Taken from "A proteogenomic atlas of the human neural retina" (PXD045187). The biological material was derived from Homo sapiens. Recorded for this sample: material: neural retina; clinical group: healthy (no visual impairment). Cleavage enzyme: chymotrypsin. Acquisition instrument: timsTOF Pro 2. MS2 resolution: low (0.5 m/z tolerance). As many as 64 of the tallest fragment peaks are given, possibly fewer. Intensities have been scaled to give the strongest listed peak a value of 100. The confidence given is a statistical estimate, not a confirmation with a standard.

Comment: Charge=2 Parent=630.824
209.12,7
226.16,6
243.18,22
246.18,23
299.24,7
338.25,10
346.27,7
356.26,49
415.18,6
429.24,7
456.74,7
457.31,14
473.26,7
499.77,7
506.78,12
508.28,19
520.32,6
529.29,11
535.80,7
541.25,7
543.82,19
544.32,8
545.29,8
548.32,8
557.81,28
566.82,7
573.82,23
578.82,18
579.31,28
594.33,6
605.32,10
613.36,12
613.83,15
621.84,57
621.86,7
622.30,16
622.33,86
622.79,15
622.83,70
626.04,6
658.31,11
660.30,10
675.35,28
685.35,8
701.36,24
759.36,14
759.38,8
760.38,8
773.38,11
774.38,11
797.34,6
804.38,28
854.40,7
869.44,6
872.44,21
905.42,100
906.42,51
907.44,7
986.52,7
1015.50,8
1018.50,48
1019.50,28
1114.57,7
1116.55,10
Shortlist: {"NKLTEDKADVQ": 0.99}
Modifications: none | Molecular formula: C52H89N15O21 | Calculated mass: 1259.6357 Da | Share of listed intensity explained: 52% | Bond coverage: 8 of 10 | Protein match: Transcription intermediary factor 1-beta (TRIM28, Q13263) | Residues the ladder does not order: K7-D9
Fragment matches: b(2)-NH3 (226.16), b(2) (243.18), y(2) (246.18), b(3)-H2O (338.25), b(3) (356.26), y(4)-NH3 (415.18), a(4) (429.24), b(4) (457.31), b(9) 2+ (508.28), b(10) 2+ (557.81), y(10) 2+ (573.82), parent-H2O 2+ (621.84), y(6)-NH3 (658.31), y(6) (675.35), b(6) (701.36), y(7) (804.38), y(8) (905.42), y(8) M+1 (906.42), b(9) (1015.50), y(9) (1018.50), y(9) M+1 (1019.50), b(10) (1114.57)